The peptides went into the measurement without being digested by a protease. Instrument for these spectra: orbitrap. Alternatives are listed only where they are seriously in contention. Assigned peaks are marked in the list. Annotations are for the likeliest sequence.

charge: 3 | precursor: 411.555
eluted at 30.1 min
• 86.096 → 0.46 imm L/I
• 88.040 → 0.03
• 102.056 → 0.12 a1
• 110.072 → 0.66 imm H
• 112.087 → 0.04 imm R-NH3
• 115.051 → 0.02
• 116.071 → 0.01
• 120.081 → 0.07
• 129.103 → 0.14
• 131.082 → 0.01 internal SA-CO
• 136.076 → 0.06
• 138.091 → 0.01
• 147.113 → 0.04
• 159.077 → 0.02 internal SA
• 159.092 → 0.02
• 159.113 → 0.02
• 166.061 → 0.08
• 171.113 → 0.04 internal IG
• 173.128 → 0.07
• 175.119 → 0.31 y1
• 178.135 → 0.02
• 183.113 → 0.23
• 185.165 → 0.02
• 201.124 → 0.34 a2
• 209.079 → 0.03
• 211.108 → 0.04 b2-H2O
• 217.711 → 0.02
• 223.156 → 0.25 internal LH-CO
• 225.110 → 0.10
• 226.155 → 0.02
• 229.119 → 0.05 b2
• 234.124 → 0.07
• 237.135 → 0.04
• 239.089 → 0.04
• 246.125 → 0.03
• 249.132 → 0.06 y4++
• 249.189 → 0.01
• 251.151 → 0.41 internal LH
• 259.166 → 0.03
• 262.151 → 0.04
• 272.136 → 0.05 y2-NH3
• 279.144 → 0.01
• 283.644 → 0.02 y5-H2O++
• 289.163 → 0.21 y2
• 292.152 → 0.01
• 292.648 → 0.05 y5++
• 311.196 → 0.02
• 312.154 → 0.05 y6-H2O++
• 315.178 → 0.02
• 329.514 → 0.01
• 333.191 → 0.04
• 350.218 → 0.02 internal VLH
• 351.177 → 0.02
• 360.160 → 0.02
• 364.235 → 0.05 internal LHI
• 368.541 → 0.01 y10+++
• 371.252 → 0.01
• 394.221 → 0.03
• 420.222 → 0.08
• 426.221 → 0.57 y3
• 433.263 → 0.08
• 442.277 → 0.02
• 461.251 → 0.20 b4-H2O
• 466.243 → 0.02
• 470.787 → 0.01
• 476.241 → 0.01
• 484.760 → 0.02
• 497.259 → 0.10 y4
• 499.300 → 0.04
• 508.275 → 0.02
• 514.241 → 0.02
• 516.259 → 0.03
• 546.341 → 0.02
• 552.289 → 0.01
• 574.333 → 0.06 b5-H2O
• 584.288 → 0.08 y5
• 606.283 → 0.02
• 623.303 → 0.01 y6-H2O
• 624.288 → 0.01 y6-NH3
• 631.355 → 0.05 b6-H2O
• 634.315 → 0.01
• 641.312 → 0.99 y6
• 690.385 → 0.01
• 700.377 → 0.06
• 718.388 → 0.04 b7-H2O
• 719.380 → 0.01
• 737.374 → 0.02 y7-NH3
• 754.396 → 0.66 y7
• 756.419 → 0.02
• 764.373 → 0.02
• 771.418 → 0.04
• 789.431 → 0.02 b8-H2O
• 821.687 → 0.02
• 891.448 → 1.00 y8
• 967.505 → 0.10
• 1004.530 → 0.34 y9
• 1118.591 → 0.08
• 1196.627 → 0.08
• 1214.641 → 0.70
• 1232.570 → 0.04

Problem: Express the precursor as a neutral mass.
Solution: By the relation M = (m/z − 1.00728) × 3, M is 1231.643 Da.

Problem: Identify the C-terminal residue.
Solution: Arginine, R.

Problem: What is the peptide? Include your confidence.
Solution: EVLHIGSAHNR
Probability: 99%